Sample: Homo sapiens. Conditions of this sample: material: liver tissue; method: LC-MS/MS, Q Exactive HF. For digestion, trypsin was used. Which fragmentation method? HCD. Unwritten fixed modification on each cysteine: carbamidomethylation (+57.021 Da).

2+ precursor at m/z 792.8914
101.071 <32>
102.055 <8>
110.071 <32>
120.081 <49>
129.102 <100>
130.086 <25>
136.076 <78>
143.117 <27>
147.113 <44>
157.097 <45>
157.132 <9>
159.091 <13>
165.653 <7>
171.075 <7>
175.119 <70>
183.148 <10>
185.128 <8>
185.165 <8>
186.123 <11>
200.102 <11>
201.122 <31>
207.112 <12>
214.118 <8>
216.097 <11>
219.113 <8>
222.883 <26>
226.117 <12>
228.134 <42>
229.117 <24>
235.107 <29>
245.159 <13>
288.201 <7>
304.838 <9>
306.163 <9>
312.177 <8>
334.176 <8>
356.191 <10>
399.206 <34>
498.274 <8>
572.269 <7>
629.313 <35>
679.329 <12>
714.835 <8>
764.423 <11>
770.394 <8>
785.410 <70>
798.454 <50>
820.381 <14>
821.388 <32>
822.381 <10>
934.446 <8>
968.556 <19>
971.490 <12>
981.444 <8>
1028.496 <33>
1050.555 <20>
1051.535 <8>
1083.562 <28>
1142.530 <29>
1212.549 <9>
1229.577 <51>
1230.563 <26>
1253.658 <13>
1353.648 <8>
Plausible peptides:
#1 (+43.01)-LAQSNGWGVMVSHR	secure
Molecular formula: C67H105N23O20S
Calculated monoisotopic mass: 1583.7627 Da
Explained intensity: 47%
Species: Homo sapiens
Neutral mass: 1583.768 Da
Explained peaks: 101.071 Q immonium; 110.071 H immonium; 129.102 a1; 157.097 b1; 159.091 W immonium; 175.119 y1; 200.102 internal AQ; 216.097 internal QS; 228.134 b2; 312.177 y2; 356.191 b3; 399.206 y3; 498.274 y4; 629.313 y5; 679.329 y12^2; 714.835 y13^2; 785.410 y7; 971.490 y8; 1028.496 y9; 1142.530 y10; 1212.549 y11-17; 1229.577 y11